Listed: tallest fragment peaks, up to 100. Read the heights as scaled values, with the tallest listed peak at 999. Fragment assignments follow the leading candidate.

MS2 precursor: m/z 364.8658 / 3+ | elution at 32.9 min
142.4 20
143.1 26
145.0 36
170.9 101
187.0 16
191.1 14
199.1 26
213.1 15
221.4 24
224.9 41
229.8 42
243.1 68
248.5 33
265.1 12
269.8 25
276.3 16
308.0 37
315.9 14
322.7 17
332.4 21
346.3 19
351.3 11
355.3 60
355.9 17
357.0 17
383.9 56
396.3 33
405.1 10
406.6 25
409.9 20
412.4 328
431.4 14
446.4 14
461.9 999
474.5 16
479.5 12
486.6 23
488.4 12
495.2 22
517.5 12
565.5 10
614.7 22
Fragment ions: 412.4 -> y(8)²⁺, 461.9 -> y(9)²⁺, 170.9 -> b(2), 495.2 -> b(6)-H2O, 143.1 -> a(2)
Best candidate: AVVTAATMSNK [low]
Precursor neutral mass: 1091.576 Da

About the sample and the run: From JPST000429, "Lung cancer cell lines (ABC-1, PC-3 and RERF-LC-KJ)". The sample was taken from Homo sapiens. The sample: strain: RERF-LC-KJ; material: cells; health: lung adenocarcinoma. Enzymatic digestion was performed using trypsin. The instrument in this experiment was LTQ Orbitrap; ions were fragmented by CID. Expect fragment mass errors of up to 0.5 m/z.